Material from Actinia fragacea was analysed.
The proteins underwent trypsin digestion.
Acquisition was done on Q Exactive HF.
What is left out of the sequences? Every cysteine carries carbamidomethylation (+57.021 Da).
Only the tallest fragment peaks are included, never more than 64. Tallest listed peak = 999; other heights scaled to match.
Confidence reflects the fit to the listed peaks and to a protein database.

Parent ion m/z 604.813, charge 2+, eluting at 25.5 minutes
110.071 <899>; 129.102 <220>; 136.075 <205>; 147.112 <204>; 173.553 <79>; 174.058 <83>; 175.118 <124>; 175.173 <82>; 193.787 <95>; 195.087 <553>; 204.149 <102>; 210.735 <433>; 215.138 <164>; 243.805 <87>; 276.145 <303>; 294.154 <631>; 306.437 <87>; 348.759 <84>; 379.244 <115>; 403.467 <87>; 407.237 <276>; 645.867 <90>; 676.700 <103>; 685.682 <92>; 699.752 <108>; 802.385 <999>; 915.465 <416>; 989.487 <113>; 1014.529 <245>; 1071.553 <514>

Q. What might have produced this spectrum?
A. HGVLPGECALR [confident, 99%]

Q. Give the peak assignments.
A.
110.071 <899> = imm. H; 129.102 <220> = ?; 136.075 <205> = ?; 147.112 <204> = ?; 173.553 <79> = ?; 174.058 <83> = ?; 175.118 <124> = y1; 175.173 <82> = ?; 193.787 <95> = ?; 195.087 <553> = b2; 204.149 <102> = ?; 210.735 <433> = ?; 215.138 <164> = ?; 243.805 <87> = ?; 276.145 <303> = b3-H2O; 294.154 <631> = b3; 306.437 <87> = ?; 348.759 <84> = ?; 379.244 <115> = a4; 403.467 <87> = ?; 407.237 <276> = b4; 645.867 <90> = ?; 676.700 <103> = ?; 685.682 <92> = ?; 699.752 <108> = ?; 802.385 <999> = y7; 915.465 <416> = y8; 989.487 <113> = ?; 1014.529 <245> = y9; 1071.553 <514> = y10